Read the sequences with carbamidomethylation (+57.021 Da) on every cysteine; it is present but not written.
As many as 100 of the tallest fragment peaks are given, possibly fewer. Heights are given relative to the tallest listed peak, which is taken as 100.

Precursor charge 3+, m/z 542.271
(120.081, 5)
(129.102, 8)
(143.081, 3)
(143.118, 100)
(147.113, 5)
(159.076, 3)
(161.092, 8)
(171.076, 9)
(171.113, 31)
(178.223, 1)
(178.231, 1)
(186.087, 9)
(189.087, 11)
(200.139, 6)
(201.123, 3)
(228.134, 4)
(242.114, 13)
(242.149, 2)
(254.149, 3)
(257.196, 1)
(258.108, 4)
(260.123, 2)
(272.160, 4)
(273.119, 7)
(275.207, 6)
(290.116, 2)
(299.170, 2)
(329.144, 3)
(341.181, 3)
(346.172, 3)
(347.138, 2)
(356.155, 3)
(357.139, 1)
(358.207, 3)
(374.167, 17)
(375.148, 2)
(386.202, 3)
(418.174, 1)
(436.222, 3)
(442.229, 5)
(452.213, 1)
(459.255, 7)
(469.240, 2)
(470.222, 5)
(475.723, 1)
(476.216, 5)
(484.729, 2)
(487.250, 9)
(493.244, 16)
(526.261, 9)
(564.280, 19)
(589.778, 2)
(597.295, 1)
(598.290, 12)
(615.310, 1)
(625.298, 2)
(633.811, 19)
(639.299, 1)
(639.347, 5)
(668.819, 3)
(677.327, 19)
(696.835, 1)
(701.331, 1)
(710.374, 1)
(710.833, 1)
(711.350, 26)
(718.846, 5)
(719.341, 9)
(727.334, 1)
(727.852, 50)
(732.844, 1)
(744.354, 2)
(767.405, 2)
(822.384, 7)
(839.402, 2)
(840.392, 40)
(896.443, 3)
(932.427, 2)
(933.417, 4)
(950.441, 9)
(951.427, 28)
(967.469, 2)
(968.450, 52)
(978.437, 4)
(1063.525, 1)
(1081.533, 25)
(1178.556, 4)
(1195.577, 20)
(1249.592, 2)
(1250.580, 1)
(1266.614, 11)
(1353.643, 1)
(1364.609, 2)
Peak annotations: -
Candidate: none found

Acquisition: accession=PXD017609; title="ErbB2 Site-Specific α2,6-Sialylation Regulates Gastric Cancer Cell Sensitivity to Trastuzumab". The sample material stems from Homo sapiens. Experimental condition: material: ErbB2 immunoprecipitate, gel band. Proteolysis: trypsin. Spectra from Orbitrap Fusion, fragmentation method HCD.